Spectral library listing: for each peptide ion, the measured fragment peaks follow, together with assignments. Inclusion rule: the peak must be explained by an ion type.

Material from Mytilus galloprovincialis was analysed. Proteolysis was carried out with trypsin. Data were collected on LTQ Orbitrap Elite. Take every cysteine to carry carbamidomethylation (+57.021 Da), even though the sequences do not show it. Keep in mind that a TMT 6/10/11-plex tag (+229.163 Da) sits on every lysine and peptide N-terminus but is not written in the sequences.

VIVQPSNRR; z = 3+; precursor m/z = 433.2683
101.070 143 imm. Q
112.087 81 imm. R-NH3
158.092 120 y1-NH3
175.119 444 y1
230.170 701 cleaved tag
301.243 176 a1
329.239 667 b1
414.329 115 a2
442.323 999 b2
455.236 87 int(PSNR)
515.269 127 y4-NH3
532.296 71 y4
541.392 424 b3
612.321 633 y5-NH3
629.349 297 y5
669.452 56 b4
740.383 137 y6-NH3
757.405 117 y6
839.447 94 y7-NH3
952.527 106 y8-NH3
ID confidence: 99%

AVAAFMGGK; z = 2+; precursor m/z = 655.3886
120.081 59 imm. F
230.170 999 cleaved tag
242.151 49 int(VAA)
273.213 144 a1
301.207 363 b1
372.281 102 a2
376.276 127 y1
400.276 254 b2
433.298 48 y2
471.313 294 b3
490.318 143 y3
542.350 282 b4
621.358 139 y4
689.418 149 b5
768.429 229 y5
839.464 194 y6
910.503 166 y7
1009.571 131 y8
ID confidence: 99%